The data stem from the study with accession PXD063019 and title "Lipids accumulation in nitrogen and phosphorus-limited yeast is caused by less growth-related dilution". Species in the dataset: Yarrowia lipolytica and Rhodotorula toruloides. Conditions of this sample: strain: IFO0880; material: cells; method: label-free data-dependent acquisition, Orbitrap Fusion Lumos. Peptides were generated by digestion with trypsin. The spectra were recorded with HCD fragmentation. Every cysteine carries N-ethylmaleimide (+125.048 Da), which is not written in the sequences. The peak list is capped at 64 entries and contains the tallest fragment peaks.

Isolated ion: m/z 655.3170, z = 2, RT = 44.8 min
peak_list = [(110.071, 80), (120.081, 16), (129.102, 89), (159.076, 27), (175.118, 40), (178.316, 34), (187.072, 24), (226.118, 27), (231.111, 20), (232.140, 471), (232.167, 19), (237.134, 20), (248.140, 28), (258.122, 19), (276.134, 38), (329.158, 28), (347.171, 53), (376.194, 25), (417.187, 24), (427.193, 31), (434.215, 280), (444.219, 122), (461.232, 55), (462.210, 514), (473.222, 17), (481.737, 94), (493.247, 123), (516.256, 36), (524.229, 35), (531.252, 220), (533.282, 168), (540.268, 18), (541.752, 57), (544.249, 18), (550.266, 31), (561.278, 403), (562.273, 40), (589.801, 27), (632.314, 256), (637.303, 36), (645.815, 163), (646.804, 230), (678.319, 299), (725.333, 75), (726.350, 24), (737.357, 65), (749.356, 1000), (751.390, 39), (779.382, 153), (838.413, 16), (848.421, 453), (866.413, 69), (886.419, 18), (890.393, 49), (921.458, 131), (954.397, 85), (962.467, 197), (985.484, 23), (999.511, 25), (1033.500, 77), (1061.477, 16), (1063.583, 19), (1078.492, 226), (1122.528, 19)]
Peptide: [-17.0265]-QVNHVAFSPDGR
Reliability: very high
PTMs: cyclisation to pyroglutamate on the N-terminus; Formula: C57H84N18O18; Explained intensity: 76%; Backbone bonds with an ion: 10 of 11; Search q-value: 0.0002; Neutral mass: 1308.619 Da
Ions assigned: y1 175.12; y2 232.14; y3 347.17; y4 444.22; y5 531.25; y6 678.32; y7 749.36; y8 848.42; y9 985.48; y9^2 493.25; y10^2 550.27; b4 462.21; b5 561.28; b6 632.31; b7 779.38; b8 866.41; b10 1078.49; y3-18 329.16; y4-17 427.19; y10-17^2 541.75; b5-17 544.25; a4 434.22; a5 533.28; a7 751.39; prec-17^2 646.80; int(HV) 237.13; H immonium 110.07; F immonium 120.08